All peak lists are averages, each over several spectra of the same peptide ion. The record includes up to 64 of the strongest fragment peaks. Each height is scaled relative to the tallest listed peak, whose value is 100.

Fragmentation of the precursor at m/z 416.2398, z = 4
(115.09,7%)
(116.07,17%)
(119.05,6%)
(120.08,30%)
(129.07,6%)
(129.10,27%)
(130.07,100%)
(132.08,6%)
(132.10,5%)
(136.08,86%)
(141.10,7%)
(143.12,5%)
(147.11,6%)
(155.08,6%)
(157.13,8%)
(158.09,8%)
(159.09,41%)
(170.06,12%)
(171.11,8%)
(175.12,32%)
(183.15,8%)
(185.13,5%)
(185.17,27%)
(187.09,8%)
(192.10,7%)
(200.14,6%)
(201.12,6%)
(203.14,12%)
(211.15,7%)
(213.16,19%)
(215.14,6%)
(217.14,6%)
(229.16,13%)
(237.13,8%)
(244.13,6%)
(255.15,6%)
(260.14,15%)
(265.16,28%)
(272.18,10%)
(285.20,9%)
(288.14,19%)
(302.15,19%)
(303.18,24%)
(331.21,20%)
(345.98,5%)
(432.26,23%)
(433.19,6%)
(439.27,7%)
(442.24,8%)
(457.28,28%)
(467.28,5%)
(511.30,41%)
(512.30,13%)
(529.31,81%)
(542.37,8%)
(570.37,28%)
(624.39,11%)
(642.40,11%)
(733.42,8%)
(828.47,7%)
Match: KLASGLYTWLPTGVR
Reliability: high
PTMs: none
Chemical formula: C78H124N20O20
Calculated mass: 1660.9301 Da
Explained intensity: 55%
From protein: Proline--tRNA ligase (proS, P16659)
Ions assigned: 136.08 [imm(Y)]; 529.31 [y5]; 159.09 [imm(W)]; 511.30 [y5-H2O]; 175.12 [y1]; 457.28 [b5]; 265.16 [y5^2]; 570.37 [b6]; 432.26 [y4]; 331.21 [y3]; 288.14 [int TW]; 260.14 [int TW-CO]; 512.30 [y5-H2O+i]; 624.39 [y6-H2O]; 642.40 [y6]; 183.15 [int LP-CO]; 158.09 [y1-NH3]; 171.11 [int GL]; 542.37 [a6]; 157.13 [int LA-CO]; 733.42 [b7]; 439.27 [b5-H2O]; 828.47 [y7]; 211.15 [int LP]; 143.12 [int GL-CO]; 185.13 [int LA]

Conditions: Organism: Escherichia coli. Fragmented using HCD.